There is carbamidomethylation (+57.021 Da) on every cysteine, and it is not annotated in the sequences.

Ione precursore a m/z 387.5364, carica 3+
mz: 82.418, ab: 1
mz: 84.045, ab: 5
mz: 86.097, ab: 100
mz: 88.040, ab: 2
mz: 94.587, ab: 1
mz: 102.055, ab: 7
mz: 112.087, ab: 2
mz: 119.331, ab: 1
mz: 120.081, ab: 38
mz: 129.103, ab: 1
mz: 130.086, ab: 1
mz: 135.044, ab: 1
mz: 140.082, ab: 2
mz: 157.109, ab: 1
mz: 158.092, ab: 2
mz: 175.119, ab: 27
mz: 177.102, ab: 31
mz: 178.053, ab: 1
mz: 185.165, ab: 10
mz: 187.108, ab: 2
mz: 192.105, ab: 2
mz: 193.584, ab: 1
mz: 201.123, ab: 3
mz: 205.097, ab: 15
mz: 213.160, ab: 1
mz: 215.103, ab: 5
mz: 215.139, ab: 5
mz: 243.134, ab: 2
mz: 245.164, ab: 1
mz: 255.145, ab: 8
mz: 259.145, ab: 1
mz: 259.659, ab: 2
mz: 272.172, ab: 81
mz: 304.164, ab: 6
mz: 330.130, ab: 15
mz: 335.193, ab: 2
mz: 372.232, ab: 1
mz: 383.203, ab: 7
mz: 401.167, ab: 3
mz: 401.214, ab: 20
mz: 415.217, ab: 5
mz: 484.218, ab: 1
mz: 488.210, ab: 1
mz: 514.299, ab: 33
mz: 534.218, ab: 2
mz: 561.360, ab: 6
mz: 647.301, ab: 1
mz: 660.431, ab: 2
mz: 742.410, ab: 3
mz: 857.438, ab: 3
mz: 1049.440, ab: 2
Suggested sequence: GFVDDIIEPR (prob. 0.99)
Mods: none; Calculated mass: 1159.5873 Da; Cleavages seen: 8 of 9; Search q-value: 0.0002; Protein match: Propionyl-CoA carboxylase beta chain, mitochondrial (NEMVEDRAFT_v1g188859, A7SED5); Location: 508-517; Stretches of unproven order: G1-F2
Peaks accounted for: y(1) = 175.119; y(2) = 272.172; y(3) = 401.214; y(4) = 514.299; y(6) = 742.410; y(7) = 857.438; b(2) = 205.097; b(3) = 304.164; b(5) = 534.218; b(6) = 647.301; y(1)-18 = 157.109; y(1)-17 = 158.092; y(2)-17 = 255.145; y(3)-18 = 383.203; y(3)-18^2 = 192.105; a(2) = 177.102; internal VD-28 = 187.108; internal VD = 215.103; internal IE-28 = 215.139; internal IE = 243.134; internal VDD = 330.130; Imm-E-18 = 84.045; Imm-L/I = 86.097; Imm-D = 88.040; Imm-E = 102.055; Imm-R-17 = 112.087; Imm-F = 120.081

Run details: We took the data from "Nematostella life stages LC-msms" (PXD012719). Sample source (organism): Nematostella vectensis. Protease for the digest: trypsin. The instrument in this experiment was Q Exactive. Fragments with a clear isotope pattern were recalculated as singly charged ions.